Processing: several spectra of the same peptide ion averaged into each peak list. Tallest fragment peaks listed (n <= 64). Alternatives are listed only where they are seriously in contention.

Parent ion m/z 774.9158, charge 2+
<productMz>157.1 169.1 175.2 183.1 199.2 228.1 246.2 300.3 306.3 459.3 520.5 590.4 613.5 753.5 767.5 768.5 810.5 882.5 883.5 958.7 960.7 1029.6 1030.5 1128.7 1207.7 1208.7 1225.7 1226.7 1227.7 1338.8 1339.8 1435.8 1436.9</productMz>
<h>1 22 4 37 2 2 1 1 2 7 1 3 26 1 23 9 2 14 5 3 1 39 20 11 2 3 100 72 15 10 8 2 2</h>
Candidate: IPIPVFDMYGIGAR
Confidence: 99%
Alternative assignments: nothing close
Monoisotopic mass: 1547.8170 Da
Explained intensity: 87%
Backbone bonds with an ion: 9 of 13
What each peak is:
y1 175.2
a2 183.1
y2 246.2
b3-H2O 306.3
b5 520.5
y11++ 613.5
y7 767.5
y7 isotope 768.5
y8 882.5
y8 isotope 883.5
y9 1029.6
y9 isotope 1030.5
y10 1128.7
y11-H2O 1207.7
y11-NH3 1208.7
y11 1225.7
y11 isotope 1226.7
y12 1338.8
y12 isotope 1339.8
y13 1435.8
y13 isotope 1436.9

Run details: The sample material stems from Zea mays. Fragmentation: HCD. Fragment tolerance: 0.5 m/z.